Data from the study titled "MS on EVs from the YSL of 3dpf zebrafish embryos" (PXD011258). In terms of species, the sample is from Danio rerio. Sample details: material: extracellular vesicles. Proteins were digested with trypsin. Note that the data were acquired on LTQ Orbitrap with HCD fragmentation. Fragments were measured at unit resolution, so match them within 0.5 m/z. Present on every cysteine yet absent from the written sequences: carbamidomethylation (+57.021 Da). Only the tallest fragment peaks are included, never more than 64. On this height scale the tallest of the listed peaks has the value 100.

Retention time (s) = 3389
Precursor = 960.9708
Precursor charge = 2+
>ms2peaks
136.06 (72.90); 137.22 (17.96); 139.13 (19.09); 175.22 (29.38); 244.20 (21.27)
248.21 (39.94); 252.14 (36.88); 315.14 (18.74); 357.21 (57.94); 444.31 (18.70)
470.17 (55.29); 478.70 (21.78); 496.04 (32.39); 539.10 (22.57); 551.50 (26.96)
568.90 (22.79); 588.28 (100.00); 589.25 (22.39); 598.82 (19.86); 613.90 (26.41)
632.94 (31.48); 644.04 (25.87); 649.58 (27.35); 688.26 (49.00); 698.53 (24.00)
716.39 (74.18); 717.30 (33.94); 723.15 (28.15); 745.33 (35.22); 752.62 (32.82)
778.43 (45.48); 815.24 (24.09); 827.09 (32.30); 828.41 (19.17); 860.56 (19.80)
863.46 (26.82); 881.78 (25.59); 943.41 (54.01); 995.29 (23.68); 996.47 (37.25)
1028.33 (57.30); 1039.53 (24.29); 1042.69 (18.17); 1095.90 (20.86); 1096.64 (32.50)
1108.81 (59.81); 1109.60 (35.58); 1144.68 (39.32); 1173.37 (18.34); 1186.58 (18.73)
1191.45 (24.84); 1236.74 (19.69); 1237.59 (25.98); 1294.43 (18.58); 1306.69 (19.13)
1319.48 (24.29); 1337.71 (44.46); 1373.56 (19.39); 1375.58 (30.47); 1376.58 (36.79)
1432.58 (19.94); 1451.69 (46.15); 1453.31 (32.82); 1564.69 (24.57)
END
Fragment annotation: 248.21 is y2 +TK, 1236.74 is y11, 1337.71 is y12 +T, 1451.69 is y13 +N, 1564.69 is y14 +I, 357.21 is b3 +LDQ, 470.17 is b4 +I, 863.46 is y8-17
Suggested sequence: LDQINTQLDQCSSAVTK, probability 99%
Modified residues: only the fixed ones; Elemental formula: C78H133N23O31S; Theoretical neutral mass: 1919.9259 Da; Precursor mass error: +0.6 ppm; Share of listed intensity explained: 15%; Residues the ladder does not order: L1-Q3, Q7-V15, T16-K17